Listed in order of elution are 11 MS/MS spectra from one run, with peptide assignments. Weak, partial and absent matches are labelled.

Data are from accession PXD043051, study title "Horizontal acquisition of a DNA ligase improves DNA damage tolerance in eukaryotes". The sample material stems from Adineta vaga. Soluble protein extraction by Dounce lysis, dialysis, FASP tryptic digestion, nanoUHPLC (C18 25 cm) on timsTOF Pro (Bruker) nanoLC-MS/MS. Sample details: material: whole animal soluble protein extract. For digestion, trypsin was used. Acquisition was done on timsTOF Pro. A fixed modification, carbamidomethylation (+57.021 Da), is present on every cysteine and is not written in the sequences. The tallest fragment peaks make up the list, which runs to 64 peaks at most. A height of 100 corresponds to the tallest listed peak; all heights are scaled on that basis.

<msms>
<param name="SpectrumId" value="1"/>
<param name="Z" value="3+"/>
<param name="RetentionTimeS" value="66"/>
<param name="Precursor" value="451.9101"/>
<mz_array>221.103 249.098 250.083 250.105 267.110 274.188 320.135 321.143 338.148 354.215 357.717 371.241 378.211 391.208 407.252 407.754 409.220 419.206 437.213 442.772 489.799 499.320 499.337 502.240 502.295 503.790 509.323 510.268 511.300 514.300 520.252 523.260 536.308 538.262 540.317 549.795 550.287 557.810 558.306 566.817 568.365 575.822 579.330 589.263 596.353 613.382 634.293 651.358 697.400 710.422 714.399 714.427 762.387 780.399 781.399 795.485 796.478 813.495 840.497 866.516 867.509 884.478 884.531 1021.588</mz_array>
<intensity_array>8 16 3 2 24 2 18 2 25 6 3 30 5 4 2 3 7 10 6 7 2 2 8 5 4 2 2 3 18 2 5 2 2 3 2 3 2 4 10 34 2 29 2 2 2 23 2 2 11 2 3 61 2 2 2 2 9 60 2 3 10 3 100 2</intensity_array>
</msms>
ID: unidentified

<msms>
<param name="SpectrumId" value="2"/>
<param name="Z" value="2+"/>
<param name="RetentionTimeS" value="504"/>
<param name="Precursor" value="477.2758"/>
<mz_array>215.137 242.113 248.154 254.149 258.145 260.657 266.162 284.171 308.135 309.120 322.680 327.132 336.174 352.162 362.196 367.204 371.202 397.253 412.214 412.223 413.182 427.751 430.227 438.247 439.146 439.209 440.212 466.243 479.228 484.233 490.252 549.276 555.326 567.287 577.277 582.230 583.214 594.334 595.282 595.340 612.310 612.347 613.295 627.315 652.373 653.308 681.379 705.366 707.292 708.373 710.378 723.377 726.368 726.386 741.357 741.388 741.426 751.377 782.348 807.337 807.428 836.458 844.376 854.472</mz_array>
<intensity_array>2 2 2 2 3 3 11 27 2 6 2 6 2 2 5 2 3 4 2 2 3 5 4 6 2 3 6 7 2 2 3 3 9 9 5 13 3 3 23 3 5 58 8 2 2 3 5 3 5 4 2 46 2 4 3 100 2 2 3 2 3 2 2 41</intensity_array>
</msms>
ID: VLEGGTIHK
Posterior probability: 0.98
Modifications: none; Calculated mass: 952.5342 Da; Stretches of unproven order: G5-T6
Fragment matches: 215.137 -> int TI; 266.162 -> y2-H2O; 284.171 -> y2; 362.196 -> y7-H2O²⁺; 371.202 -> y7²⁺; 397.253 -> y3; 555.326 -> y5; 594.334 -> y6-H2O; 612.347 -> y6; 652.373 -> b7-H2O; 723.377 -> y7-H2O; 741.388 -> y7; 807.428 -> b8; 836.458 -> y8-H2O; 854.472 -> y8

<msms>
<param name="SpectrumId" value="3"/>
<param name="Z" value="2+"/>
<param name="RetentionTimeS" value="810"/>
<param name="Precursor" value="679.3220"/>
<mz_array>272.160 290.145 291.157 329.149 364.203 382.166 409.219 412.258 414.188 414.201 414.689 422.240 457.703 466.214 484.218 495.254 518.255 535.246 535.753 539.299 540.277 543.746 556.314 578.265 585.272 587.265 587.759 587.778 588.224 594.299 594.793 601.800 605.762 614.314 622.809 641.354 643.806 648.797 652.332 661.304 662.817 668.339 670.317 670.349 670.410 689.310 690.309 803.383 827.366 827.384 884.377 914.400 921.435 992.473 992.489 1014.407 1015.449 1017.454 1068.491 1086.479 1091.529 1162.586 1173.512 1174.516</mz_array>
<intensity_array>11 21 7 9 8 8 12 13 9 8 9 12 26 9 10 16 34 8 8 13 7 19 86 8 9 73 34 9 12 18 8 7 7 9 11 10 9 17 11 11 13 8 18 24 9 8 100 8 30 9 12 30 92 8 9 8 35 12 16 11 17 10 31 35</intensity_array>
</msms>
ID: no confident match

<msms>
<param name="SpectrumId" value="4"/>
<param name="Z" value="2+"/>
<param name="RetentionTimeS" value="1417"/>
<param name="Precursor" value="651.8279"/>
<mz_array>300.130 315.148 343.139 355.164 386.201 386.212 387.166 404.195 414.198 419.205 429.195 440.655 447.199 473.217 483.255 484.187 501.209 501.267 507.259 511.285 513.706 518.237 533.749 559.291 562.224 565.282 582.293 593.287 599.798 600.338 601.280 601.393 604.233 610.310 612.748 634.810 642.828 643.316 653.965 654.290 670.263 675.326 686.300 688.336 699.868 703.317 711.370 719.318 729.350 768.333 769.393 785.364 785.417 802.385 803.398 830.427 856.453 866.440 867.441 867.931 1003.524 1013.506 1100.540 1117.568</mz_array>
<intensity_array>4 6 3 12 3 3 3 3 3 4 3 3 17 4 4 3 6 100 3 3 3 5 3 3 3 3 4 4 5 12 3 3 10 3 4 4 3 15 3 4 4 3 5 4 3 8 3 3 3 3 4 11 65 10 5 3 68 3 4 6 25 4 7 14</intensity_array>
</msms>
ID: no peptide assigned

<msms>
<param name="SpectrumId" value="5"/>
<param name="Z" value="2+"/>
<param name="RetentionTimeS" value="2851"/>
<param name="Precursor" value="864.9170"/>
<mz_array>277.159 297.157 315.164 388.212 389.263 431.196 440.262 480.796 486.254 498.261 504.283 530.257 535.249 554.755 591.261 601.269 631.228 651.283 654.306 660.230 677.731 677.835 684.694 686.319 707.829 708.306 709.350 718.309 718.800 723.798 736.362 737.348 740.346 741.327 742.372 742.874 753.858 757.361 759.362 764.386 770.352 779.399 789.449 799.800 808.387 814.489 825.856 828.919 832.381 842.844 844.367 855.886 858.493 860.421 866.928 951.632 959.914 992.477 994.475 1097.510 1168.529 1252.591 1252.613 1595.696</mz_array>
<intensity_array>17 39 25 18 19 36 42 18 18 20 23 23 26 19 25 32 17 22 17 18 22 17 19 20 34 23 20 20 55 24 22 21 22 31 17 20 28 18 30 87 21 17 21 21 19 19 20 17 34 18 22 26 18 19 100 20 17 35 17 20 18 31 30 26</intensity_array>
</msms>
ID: NSLYGTTNNPYDLTR
Posterior probability: 0.55
Fragment matches: 297.157 -> b3-H2O; 315.164 -> b3; 504.283 -> y4; 535.249 -> b5; 707.829 -> y12²⁺; 709.350 -> a7; 737.348 -> b7; 764.386 -> y6; 860.421 -> y7-H2O; 992.477 -> y8

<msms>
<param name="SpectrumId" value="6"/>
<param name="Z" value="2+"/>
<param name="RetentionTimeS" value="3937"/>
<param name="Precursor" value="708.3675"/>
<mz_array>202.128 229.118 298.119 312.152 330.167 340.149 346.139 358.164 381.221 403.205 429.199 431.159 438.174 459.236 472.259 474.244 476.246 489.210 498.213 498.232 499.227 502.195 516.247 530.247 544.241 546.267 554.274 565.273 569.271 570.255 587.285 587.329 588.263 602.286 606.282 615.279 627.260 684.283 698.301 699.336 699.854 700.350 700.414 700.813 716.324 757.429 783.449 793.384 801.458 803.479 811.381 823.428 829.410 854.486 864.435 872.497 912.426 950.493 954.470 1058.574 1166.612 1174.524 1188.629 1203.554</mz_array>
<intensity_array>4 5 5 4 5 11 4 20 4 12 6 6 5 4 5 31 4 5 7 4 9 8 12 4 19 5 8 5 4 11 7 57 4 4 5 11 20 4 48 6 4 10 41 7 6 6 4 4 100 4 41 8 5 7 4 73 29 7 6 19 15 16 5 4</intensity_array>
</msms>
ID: LNSNTGEIIAGGNR
Posterior probability: 0.85
Modifications: none; Calculated mass: 1414.7165 Da; Stretches of unproven order: L1-G6, G11-R14
Fragment matches: 403.205 -> y4; 474.244 -> y5; 569.271 -> b6-H2O; 570.255 -> b6-NH3; 587.285 -> b6; 587.329 -> y6; 699.854 -> precursor-NH3²⁺; 700.414 -> y7; 716.324 -> b7; 829.410 -> b8

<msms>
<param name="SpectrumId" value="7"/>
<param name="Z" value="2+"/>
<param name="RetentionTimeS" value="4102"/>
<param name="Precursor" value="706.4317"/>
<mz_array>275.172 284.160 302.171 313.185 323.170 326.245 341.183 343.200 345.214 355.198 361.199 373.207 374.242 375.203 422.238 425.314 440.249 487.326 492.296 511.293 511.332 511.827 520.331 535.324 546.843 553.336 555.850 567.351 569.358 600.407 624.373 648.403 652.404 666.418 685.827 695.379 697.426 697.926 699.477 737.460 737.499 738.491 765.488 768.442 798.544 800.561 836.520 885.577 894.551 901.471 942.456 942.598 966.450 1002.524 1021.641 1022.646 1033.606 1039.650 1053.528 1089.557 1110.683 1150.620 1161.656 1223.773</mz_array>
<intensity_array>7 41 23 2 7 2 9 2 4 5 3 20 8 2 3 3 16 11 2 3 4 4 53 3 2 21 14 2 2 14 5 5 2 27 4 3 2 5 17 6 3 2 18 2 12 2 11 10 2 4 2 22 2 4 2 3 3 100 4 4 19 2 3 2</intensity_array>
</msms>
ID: STVAPGTVVILVAGK
Posterior probability: 0.90
Modifications: none; Calculated mass: 1410.8446 Da; Stretches of unproven order: S1-T2, V3-T7, A13-K15
Fragment matches: 275.172 -> y3; 341.183 -> b4-H2O; 374.242 -> y4; 487.326 -> y5; 600.407 -> y6; 695.379 -> b8-H2O; 697.426 -> precursor-H2O²⁺; 697.926 -> precursor-NH3²⁺; 699.477 -> y7; 798.544 -> y8; 1223.773 -> y13

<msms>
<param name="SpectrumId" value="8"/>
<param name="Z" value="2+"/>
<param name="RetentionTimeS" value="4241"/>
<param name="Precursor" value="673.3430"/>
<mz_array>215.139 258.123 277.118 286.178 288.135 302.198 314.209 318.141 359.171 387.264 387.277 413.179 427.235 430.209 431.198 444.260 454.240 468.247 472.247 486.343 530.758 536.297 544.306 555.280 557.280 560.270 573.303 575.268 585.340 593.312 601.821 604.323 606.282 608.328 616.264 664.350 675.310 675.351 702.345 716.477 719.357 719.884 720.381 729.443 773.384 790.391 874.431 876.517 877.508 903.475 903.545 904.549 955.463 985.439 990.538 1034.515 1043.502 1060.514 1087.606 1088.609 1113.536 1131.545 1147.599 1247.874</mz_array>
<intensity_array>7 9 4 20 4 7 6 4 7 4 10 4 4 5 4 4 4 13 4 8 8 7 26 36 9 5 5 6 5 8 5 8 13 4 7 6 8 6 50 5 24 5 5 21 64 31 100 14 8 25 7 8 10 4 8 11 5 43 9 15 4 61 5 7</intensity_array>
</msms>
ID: unassigned

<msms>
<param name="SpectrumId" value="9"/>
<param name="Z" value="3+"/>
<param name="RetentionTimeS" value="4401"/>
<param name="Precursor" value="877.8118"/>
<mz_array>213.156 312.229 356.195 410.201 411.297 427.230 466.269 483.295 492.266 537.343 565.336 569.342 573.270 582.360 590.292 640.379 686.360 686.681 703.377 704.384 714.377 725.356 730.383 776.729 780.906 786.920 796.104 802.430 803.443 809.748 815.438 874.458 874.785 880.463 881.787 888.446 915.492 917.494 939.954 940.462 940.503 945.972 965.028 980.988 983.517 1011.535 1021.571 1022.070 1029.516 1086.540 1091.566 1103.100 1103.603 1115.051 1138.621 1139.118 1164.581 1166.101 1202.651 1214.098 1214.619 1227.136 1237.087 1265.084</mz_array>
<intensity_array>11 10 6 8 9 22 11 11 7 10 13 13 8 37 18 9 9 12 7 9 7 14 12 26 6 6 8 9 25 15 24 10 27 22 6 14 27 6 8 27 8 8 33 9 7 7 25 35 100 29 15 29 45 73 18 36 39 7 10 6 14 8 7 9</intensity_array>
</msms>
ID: LNQAYIISIGINQKPEM[+15.9949]LVGATNK
Posterior probability: 0.90
Modifications: oxidation on M17; Calculated mass: 2630.4102 Da; Stretches of unproven order: L1-N2, I7-K24
Fragment matches: 356.195 -> b3; 410.201 -> b4-NH3; 427.230 -> b4; 573.270 -> b5-NH3; 590.292 -> b5; 703.377 -> b6; 965.028 -> y18²⁺; 1021.571 -> y19²⁺; 1022.070 -> y19²⁺ isotope; 1103.100 -> y20²⁺; 1103.603 -> y20²⁺ isotope; 1138.621 -> y21²⁺; 1139.118 -> y21²⁺ isotope; 1202.651 -> y22²⁺

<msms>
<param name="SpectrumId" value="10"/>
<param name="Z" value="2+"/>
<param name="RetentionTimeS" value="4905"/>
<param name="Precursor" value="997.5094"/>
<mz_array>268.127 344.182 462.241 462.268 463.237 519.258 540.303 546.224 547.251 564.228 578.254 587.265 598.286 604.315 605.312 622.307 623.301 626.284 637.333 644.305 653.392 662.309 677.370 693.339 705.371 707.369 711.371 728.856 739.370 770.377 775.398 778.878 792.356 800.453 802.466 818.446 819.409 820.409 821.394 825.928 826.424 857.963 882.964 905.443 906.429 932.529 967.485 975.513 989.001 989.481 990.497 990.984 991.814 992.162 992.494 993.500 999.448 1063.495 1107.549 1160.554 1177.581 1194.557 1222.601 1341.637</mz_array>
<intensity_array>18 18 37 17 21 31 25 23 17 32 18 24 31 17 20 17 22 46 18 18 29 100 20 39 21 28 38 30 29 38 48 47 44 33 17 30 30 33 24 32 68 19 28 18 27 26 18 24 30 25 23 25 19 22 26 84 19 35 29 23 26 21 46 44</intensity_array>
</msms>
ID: LFAEMLLLNQQACSSIR
Posterior probability: 0.80
Fragment matches: 462.268 -> y4; 622.307 -> y5; 677.370 -> a6; 693.339 -> y6; 705.371 -> b6; 800.453 -> b7-H2O; 818.446 -> b7; 821.394 -> y7; 989.001 -> precursor-NH3²⁺; 1063.495 -> y9

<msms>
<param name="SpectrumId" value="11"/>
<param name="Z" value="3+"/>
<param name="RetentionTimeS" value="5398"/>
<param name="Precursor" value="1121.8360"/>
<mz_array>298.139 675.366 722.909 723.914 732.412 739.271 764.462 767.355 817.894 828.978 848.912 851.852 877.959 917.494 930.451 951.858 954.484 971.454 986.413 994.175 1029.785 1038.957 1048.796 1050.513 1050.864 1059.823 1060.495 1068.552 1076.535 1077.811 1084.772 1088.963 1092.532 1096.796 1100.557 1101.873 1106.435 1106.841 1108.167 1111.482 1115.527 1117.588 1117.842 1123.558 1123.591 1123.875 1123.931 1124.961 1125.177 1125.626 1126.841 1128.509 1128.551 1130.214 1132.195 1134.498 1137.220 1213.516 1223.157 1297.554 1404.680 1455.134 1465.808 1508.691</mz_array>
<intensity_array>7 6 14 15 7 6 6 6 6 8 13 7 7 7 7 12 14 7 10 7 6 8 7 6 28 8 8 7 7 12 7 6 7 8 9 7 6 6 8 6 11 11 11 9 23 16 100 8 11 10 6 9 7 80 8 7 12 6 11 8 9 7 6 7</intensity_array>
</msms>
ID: not identified